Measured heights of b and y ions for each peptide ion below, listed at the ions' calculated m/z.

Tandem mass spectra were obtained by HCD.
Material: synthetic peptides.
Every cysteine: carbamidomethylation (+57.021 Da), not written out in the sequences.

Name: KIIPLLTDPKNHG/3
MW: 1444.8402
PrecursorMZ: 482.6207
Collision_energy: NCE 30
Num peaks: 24
213.098 7 y2
242.186 6 b2
276.648 100 y5(2+)
327.141 10 y3
334.162 2 y6(2+)
355.270 15 b3
384.685 6 y7(2+)
441.227 8 y8(2+)
452.323 5 b4
455.236 9 y4
497.769 6 y9(2+)
546.296 89 y10(2+)
552.289 61 y5
565.407 24 b5
602.838 28 y11(2+)
617.382 2 b11(2+)
659.380 5 y12(2+)
667.316 10 y6
678.491 9 b6
768.363 23 y7
881.448 16 y8
894.566 12 b8
994.532 5 y9
1091.584 8 y10

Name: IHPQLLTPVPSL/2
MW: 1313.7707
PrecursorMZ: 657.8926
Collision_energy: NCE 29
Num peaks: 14
132.102 2 y1
219.134 7 y2
251.150 4 b2
316.187 100 y3
402.242 1 b7(2+)
450.769 1 b8(2+)
476.262 2 b4
512.308 2 y5
589.346 5 b5
613.356 2 y6
702.430 8 b6
803.477 12 b7
900.530 1 b8
999.599 33 b9

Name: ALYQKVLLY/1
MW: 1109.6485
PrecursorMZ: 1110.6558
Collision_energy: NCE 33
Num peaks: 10
185.128 11 b2
348.192 25 b3
476.250 28 b4
604.345 23 b5
635.413 11 y5
703.414 100 b6
763.471 2 y6
816.498 50 b7
926.535 1 y7
929.582 20 b8

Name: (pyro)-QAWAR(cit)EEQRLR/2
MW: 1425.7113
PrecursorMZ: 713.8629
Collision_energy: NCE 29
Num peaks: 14
175.119 80 y1
288.203 17 y2
351.206 34 y5(2+)
369.156 100 b3
415.728 37 y6(2+)
440.193 65 b4
529.789 8 y8(2+)
572.363 62 y4
597.278 9 b5
622.828 11 y9(2+)
701.405 33 y5
830.448 15 y6
1139.523 10 b9
1252.607 31 b10

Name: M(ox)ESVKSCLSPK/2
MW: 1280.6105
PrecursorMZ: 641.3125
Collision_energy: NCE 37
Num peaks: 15
147.113 21 y1
244.166 100 y2
277.085 7 b2
331.198 41 y3
339.660 1 b6(2+)
364.117 3 b3
444.282 6 y4
463.186 1 b4
591.281 6 b5
604.312 10 y5
678.313 4 b6
691.344 25 y6
838.343 8 b7
951.427 2 b8
1038.459 3 b9

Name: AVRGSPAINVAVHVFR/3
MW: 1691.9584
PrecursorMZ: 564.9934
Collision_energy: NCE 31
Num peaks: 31
171.113 3 b2
175.119 14 y1
279.661 30 y4(2+)
284.664 11 b6(2+)
320.182 10 b7(2+)
322.187 11 y2
327.214 3 b3
329.195 12 y5(2+)
364.714 15 y6(2+)
376.724 13 b8(2+)
414.248 8 y7(2+)
421.256 20 y3
433.746 39 b9(2+)
471.267 18 b5
483.280 21 b10(2+)
518.799 7 b11(2+)
527.811 2 y9(2+)
558.315 57 y4
568.320 3 b6
636.862 4 b13(2+)
639.357 100 b7
657.383 48 y5
686.396 2 b14(2+)
728.420 75 y6
752.441 36 b8
827.489 19 y7
866.484 44 b9
941.532 25 y8
965.553 4 b10
1036.590 6 b11
1135.658 4 b12

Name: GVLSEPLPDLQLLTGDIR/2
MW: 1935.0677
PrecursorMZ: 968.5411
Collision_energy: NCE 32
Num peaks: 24
157.097 16 b2
175.119 6 y1
270.181 24 b3
288.203 67 y2
357.213 10 b4
403.230 2 y3
460.251 8 y4
486.256 7 b5
561.299 19 y5
583.309 3 b6
620.848 36 y11(2+)
674.383 16 y6
677.390 3 y12(2+)
696.393 5 b7
725.917 9 y13(2+)
787.467 16 y7
915.526 13 y8
1028.610 21 y9
1143.637 5 y10
1240.690 87 y11
1353.774 7 y12
1450.826 100 y13
1579.869 5 y14
1666.901 8 y15

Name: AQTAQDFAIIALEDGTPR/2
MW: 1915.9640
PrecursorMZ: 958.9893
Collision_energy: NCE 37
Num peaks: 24
175.119 10 y1
200.103 50 b2
272.172 22 y2
301.151 29 b3
372.188 5 b4
373.219 4 y3
430.241 100 y4
500.246 2 b5
545.268 23 y5
615.273 1 b6
674.310 17 y6
762.342 2 b7
787.394 21 y7
833.379 2 b8
858.432 50 y8
859.441 11 y16(2+)
971.516 57 y9
1084.600 40 y10
1155.637 41 y11
1302.705 30 y12
1417.732 27 y13
1545.791 13 y14
1616.828 9 y15
1717.875 7 y16

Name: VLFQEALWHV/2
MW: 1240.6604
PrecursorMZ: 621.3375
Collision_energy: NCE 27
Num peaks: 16
213.160 60 b2
255.145 21 y2
360.228 8 b3
441.224 19 y3
441.727 7 y7(2+)
515.261 49 y8(2+)
554.309 13 y4
562.798 4 b9(2+)
571.803 7 y9(2+)
617.329 6 b5
625.346 28 y5
688.366 4 b6
754.388 56 y6
882.447 36 y7
1029.515 100 y8
1142.599 13 y9

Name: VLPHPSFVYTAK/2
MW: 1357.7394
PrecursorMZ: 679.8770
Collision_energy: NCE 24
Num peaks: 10
147.113 2 y1
213.160 5 b2
218.150 1 y2
447.271 6 b4
525.274 4 y9(2+)
573.801 100 y10(2+)
630.343 5 y11(2+)
912.483 27 y8
1049.542 2 y9
1146.594 7 y10

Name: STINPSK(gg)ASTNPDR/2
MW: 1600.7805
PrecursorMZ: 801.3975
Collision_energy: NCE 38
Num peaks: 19
175.119 23 y1
189.087 18 b2
290.146 2 y2
302.171 3 b3
387.199 25 y3
416.214 3 b4
501.242 10 y4
501.752 3 y8(2+)
545.268 5 y9(2+)
593.794 36 y10(2+)
602.289 12 y5
650.816 2 y11(2+)
689.321 39 y6
760.358 69 y7
1002.496 20 y8
1089.528 26 y9
1186.581 100 y10
1300.624 26 y11
1413.708 2 y12

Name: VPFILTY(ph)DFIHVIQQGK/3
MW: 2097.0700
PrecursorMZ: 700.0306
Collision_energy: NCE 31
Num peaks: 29
147.113 7 y1
197.128 22 b2
204.134 12 y2
332.193 11 y3
344.197 19 b3
405.235 21 y7(2+)
457.281 11 b4
460.251 11 y4
461.777 3 y8(2+)
535.311 5 y9(2+)
570.365 2 b5
573.336 21 y5
672.404 23 y6
713.844 8 b11(2+)
714.340 19 y11(2+)
763.378 4 b12(2+)
764.863 64 y12(2+)
809.463 30 y7
821.405 100 y13(2+)
877.948 59 y14(2+)
922.547 8 y8
951.482 37 y15(2+)
1000.008 9 y16(2+)
1029.469 4 b8
1176.538 2 b9
1184.642 6 y10
1427.672 4 y11
1528.720 5 y12
1641.804 2 y13